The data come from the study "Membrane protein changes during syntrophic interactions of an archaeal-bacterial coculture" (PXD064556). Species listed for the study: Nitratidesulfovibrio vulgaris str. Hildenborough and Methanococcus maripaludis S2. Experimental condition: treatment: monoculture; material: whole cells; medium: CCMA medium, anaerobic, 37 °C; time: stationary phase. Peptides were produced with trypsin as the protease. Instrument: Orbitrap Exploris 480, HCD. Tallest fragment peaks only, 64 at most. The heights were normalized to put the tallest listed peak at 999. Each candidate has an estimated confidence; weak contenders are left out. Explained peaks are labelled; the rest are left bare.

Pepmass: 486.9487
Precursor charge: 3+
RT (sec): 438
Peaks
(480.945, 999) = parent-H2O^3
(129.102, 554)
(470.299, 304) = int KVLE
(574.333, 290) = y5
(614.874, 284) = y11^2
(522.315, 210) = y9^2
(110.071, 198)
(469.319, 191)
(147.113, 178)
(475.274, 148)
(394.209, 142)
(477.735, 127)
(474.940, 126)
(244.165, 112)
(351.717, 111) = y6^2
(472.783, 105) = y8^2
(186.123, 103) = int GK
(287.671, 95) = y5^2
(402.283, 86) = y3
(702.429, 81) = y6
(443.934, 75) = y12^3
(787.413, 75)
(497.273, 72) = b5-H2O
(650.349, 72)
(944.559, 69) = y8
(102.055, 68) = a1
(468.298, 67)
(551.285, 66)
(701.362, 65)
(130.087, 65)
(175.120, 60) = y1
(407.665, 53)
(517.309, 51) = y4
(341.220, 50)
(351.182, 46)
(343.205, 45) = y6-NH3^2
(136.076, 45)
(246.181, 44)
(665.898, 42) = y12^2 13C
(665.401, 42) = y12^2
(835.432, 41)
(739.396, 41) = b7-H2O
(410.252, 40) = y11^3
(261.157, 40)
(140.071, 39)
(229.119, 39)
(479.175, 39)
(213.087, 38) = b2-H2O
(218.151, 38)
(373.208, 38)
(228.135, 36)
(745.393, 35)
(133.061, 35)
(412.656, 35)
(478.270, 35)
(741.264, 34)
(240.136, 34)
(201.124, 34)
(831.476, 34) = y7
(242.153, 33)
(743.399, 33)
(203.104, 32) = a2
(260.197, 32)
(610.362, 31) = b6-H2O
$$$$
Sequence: ETGKVLEKGDKVR (prob. 0.99)
Modified residues: none | Chemical formula: C62H111N19O21 | Bonds covered: 10 of 12 | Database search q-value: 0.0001 | Species: Methanococcus maripaludis | Measured neutral mass: 1457.824 Da | Order taken from the database: G3-K4, K11-V12